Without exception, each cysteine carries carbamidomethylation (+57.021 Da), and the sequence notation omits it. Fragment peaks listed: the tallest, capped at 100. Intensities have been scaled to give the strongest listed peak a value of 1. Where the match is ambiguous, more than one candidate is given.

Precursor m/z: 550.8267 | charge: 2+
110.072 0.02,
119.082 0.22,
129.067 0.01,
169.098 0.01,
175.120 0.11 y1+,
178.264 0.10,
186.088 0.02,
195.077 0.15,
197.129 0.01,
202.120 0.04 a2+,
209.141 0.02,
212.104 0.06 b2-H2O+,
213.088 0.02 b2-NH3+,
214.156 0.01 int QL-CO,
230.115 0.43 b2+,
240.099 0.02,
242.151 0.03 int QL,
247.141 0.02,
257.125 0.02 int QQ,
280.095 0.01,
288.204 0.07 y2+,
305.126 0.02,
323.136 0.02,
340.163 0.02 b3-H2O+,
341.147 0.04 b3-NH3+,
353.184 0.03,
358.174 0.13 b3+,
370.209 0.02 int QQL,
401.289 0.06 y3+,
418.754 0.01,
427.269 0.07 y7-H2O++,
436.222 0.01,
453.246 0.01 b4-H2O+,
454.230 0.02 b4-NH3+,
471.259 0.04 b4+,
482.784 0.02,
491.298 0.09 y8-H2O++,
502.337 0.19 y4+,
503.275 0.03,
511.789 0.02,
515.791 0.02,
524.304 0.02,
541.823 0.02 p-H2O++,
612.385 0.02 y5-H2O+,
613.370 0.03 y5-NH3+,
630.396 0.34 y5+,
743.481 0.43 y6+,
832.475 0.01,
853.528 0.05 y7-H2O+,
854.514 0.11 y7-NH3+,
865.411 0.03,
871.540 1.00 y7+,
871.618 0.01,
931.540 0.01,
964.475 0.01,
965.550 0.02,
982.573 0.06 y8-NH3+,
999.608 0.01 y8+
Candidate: TQQLQTLLR
Confidence: very high
Not ruled out: n/a
Formula: C47H85N15O15
Monoisotopic mass: 1099.6350 Da
Precursor mass error: +3.5 ppm
Matched intensity: 79%
Bond coverage: 8 of 8
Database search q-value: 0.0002
Protein: Hypothetical conserved protein (RHE_CH00462, Q2KD03)
Protein's organism: Rhizobium etli
Neutral mass: 1099.639 Da

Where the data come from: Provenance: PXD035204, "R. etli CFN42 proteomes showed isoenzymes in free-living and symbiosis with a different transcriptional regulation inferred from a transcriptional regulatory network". Organism of origin: Rhizobium etli CFN 42. Sample details: strain: CFN42; material: bacteroids from root nodules; setting: symbiosis with Phaseolus vulgaris; time: 18 days post-inoculation. Cleaved with trypsin. Fragmentation by HCD; spectra measured on LTQ.